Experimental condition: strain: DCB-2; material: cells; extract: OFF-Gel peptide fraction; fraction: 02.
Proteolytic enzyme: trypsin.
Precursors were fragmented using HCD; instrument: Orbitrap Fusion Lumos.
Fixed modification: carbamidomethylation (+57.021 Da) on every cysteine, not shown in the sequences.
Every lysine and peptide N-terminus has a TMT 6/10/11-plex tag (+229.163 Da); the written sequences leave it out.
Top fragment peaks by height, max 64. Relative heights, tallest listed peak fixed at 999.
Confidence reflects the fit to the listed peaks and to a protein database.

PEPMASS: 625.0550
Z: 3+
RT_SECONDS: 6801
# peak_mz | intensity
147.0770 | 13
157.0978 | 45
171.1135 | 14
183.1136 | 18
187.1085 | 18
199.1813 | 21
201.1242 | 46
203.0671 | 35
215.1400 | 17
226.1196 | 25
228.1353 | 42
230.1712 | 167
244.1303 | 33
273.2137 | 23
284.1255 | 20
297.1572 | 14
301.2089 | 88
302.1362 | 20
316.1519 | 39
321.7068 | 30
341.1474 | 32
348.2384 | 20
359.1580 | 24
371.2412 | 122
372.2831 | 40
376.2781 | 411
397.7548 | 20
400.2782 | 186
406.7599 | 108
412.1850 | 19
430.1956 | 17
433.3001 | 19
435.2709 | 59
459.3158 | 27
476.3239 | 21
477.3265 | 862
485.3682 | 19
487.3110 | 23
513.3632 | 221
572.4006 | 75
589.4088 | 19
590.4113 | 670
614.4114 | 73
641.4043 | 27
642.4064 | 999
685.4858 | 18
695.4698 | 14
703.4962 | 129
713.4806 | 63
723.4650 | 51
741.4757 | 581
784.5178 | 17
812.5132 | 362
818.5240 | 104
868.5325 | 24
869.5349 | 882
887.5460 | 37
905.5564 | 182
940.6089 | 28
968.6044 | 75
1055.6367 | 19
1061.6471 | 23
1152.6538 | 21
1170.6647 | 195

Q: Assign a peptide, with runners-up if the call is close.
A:
1) AVLEVAGVSDILTK - 99%

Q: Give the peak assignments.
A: 157.10 (internal GV), 171.11 (internal VA), 187.11 (internal VS), 203.07 (internal SD), 215.14 (internal LT), 226.12 (internal GVS-H2O), 228.14 (internal VAG), 230.17 (whole tag), 244.13 (internal GVS), 273.21 (a1), 284.13 (internal VSD-H2O), 301.21 (b1), 302.14 (internal VSD), 316.15 (internal SDI), 359.16 (internal GVSD), 372.28 (a2), 376.28 (y1), 400.28 (b2), 459.32 (y2-H2O), 477.33 (y2), 485.37 (a3), 513.36 (b3), 572.40 (y3-H2O), 590.41 (y3), 614.41 (a4), 642.41 (b4), 685.49 (y4-H2O), 703.50 (y4), 713.48 (a5), 723.47 (b5-H2O), 741.48 (b5), 784.52 (a6), 812.51 (b6), 818.52 (y5), 869.53 (b7), 887.55 (y6-H2O), 905.56 (y6), 940.61 (a8), 968.60 (b8), 1055.64 (b9), 1061.65 (y8), 1152.65 (b10-H2O), 1170.66 (b10)

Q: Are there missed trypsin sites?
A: No site was missed.

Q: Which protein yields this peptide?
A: Small ribosomal subunit protein uS5 (rpsE, B8G1Y3), residues 113 to 126.

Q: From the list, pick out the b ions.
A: b1, b2, b3, b4, b5, b6, b7, b8, b9 and b10.